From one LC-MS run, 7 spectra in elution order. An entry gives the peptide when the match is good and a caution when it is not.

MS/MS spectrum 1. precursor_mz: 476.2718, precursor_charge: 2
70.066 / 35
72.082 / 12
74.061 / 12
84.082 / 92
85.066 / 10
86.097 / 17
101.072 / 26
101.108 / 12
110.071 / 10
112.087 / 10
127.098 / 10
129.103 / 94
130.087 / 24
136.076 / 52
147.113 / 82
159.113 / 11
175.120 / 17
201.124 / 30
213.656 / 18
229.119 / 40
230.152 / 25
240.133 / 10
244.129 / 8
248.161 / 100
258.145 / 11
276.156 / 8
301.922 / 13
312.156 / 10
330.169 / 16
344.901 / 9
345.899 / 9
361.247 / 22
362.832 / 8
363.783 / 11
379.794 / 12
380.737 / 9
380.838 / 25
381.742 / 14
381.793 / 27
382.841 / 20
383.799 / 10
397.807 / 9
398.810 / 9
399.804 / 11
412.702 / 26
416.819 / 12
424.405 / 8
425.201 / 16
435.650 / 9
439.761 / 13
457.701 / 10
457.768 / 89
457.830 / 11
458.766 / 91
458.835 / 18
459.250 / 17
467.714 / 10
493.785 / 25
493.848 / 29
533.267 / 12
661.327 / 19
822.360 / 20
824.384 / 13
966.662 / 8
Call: unassigned

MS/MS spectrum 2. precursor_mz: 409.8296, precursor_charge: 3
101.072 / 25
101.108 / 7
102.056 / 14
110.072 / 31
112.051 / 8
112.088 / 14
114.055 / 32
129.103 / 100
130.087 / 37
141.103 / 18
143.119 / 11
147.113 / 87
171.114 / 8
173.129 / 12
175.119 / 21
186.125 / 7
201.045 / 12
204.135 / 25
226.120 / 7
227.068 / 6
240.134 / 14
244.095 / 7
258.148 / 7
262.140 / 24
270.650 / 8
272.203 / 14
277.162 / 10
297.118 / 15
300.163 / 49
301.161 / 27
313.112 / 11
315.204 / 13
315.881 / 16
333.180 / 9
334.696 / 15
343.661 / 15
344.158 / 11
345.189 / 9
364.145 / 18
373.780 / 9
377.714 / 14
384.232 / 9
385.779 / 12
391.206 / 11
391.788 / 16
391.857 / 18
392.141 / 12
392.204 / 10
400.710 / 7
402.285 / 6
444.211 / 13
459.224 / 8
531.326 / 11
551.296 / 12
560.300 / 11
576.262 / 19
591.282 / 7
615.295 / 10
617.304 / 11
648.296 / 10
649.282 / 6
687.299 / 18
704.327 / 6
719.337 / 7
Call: unidentified

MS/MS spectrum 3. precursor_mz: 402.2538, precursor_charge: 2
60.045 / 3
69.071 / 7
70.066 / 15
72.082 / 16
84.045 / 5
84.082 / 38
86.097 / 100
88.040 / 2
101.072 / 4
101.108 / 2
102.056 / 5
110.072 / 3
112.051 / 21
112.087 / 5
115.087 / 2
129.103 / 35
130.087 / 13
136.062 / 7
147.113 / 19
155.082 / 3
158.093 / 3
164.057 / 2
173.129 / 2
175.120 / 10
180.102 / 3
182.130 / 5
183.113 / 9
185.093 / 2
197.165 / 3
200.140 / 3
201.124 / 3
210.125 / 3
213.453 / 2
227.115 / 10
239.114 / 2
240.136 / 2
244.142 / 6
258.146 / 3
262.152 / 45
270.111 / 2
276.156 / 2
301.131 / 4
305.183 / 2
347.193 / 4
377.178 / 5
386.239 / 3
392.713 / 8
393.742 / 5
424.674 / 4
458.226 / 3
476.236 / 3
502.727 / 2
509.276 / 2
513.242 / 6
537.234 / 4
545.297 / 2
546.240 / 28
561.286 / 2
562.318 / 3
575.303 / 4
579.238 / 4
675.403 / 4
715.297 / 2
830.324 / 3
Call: KITGKEK
Chance of being right: 60%
Ions assigned: L/I immonium 86.097, K-NH3 immonium 84.082, y1-H2O 129.103, y1 147.113, y1-NH3 130.087, E immonium 102.056, E-H2O immonium 84.045, precursor-NH3++ 393.742, y6 675.403, y2-H2O 258.146, y5 562.318, y3-H2O 386.239, y2 276.156, a1 101.108, y5-NH3 545.297

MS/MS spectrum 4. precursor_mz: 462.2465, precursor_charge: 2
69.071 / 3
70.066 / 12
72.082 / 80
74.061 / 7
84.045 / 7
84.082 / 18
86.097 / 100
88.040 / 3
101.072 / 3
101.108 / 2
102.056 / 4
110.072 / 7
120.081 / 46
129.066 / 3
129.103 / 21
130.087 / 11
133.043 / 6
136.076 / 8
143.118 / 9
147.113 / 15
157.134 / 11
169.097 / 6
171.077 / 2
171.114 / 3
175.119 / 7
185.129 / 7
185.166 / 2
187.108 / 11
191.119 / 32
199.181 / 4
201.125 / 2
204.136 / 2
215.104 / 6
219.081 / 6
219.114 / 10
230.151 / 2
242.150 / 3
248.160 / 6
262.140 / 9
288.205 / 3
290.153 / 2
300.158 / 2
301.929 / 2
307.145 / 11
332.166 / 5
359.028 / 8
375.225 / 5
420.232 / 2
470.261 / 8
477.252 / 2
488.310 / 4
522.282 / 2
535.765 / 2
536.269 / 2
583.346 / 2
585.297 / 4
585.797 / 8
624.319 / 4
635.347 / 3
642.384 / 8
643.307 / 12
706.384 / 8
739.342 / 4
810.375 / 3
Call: not identified

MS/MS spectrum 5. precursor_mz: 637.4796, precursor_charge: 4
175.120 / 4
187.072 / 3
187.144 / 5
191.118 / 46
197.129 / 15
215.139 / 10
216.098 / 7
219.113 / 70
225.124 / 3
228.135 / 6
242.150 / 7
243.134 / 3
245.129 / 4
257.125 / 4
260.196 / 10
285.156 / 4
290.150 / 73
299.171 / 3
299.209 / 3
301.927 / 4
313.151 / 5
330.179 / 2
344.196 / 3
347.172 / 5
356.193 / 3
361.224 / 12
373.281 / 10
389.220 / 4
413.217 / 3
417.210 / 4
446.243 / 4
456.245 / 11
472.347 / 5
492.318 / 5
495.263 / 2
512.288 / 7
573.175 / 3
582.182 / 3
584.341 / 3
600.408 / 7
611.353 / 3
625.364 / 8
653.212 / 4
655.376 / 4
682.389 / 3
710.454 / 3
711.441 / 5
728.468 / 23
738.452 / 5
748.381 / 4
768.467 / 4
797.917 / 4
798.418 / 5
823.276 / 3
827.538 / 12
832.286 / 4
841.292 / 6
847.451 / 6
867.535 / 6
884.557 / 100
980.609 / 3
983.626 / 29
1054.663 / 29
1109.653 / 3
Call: no confident match
Part of the spectrum fits: AFAVGVQQVLLK, charge 2, m/z 636.89; its peaks: b2 219.113, y2 260.196, b3 290.150, y3 373.281, b4 389.220, b5 446.243, y4 472.347, y5 600.408, y6 728.468, y7 827.538, y8 884.557, y9 983.626, y10 1054.663

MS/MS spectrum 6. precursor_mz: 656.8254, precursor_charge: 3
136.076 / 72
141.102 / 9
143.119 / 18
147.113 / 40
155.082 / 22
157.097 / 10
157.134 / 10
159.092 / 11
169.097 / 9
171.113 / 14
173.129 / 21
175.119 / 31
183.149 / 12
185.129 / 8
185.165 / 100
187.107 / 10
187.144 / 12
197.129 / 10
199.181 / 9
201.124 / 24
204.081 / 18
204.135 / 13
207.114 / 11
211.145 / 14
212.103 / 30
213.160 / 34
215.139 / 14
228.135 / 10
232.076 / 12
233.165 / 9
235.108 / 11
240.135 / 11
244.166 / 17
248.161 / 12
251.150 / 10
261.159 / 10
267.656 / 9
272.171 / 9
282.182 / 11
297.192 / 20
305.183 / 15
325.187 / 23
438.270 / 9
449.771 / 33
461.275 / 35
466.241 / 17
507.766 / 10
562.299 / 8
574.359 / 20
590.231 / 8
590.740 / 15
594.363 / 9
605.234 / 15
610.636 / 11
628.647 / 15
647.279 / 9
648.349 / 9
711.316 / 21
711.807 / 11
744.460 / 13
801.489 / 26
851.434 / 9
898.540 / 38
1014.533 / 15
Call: unidentified

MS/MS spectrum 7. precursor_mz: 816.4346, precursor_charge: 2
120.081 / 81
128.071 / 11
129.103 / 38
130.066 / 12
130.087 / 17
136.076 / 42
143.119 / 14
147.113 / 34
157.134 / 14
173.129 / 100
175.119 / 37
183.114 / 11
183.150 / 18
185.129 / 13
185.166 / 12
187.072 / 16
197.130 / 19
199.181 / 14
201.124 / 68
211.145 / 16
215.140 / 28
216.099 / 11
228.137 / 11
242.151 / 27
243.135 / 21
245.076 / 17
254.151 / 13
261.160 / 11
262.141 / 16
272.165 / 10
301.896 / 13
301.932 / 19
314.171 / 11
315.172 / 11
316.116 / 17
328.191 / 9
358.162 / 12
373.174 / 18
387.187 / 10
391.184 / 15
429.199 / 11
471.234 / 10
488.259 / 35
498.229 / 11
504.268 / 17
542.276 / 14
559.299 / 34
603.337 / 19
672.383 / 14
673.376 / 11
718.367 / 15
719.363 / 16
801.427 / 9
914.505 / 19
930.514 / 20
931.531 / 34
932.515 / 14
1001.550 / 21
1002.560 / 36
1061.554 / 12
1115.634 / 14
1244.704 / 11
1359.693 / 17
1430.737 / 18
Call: unidentified
Part of the spectrum fits: SLADELALVDVLEDK, charge 2, m/z 815.43; its peaks: y1 147.113, b2 201.124, y2 262.141, b4 387.187, y3 391.184, y4 504.268, y5 603.337, y6 718.367, y8 930.514, y9 1001.550

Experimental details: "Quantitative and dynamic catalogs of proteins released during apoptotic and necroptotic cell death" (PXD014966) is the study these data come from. Sample species: Homo sapiens. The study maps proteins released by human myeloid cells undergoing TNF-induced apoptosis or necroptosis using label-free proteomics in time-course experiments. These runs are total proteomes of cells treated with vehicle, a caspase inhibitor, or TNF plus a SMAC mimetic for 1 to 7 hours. Recorded for this sample: treatment: vehicle (DMSO); time: 7 h; method: label-free. Digestion protease: trypsin. Fragmentation type: HCD.